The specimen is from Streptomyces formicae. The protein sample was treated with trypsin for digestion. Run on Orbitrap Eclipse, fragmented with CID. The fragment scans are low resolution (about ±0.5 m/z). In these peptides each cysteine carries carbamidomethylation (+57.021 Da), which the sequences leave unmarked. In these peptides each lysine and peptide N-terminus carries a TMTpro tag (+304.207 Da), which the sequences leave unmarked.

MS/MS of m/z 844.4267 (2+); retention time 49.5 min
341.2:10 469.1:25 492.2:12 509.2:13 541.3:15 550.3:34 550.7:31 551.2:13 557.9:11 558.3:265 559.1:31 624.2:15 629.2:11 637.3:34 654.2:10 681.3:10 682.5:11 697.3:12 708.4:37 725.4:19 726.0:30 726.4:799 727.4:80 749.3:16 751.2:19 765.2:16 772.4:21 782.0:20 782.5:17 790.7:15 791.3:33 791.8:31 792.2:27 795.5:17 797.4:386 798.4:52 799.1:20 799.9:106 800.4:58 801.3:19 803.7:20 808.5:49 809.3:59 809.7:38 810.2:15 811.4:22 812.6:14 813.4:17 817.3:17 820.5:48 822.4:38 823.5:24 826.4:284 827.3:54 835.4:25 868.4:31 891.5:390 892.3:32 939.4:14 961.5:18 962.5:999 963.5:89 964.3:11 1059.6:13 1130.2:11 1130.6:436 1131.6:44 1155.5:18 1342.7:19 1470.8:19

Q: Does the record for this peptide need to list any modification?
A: None to report.

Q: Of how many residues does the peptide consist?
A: Number of residues: 14.

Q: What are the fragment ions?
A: y5 (558.3) | y7 +PA (726.4) | y8 +A (797.4) | y9 +A (868.4) | b5 (820.5) | b6 +A (891.5) | b7 +A (962.5) | b9 +PA (1130.6) | b12 +PDQ (1470.8) | y7-H2O (708.4) | parent-H2O^2+ (835.4) | y5 isotope (559.1) | y7 isotope (727.4) | y8 isotope (798.4) | b6 isotope (892.3) | b7 isotope (963.5) | b9 isotope (1131.6)

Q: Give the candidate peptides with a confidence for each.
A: EVTDAAAPAPDQQA - confident, 99%

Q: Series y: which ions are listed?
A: y5, y7, y8 and y9.